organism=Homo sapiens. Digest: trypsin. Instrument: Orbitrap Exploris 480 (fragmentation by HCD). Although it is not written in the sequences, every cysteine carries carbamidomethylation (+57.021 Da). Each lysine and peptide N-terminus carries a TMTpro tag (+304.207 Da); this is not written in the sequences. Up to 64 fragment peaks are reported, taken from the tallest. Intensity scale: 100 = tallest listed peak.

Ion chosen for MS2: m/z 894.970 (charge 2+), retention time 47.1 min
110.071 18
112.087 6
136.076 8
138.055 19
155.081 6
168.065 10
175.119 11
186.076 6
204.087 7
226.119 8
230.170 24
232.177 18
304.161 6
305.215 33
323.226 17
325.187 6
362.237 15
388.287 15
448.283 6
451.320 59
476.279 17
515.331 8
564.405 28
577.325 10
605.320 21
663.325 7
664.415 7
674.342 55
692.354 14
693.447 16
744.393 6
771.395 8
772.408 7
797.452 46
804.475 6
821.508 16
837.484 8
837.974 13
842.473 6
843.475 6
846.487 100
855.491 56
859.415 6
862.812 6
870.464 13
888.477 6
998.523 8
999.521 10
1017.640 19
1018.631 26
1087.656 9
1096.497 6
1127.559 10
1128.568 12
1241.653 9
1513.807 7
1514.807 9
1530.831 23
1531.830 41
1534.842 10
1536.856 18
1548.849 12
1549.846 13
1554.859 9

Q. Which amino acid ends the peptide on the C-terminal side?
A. The residue is lysine (K).

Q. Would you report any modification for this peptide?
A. Yes, this peptide carries phosphorylation on S4.

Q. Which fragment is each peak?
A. 451.320 = y1, 564.405 = y2, 693.447 = y3, 821.508 = y4, 362.237 = b1, 476.279 = b2, 605.320 = b3, 1096.497 = b7, 804.475 = y4-NH3, 674.342 = b4-H3PO4, 771.395 = b5-H3PO4, 870.464 = b6-H3PO4, 998.523 = b7-H3PO4, 1127.559 = b8-H3PO4, 448.283 = a2, 577.325 = a3, 325.187 = PVQ internal, 305.215 = whole tag, 999.521 = b7-H3PO4 isotope, 1128.568 = b8-H3PO4 isotope

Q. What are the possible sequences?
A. GNES(ph)PVQELK, probability 0.99

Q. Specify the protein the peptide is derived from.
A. WD repeat-containing protein 44 (WDR44, Q5JSH3), residues 47 to 56.

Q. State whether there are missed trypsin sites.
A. None.

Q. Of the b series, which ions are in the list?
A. b1, b2, b3 and b7.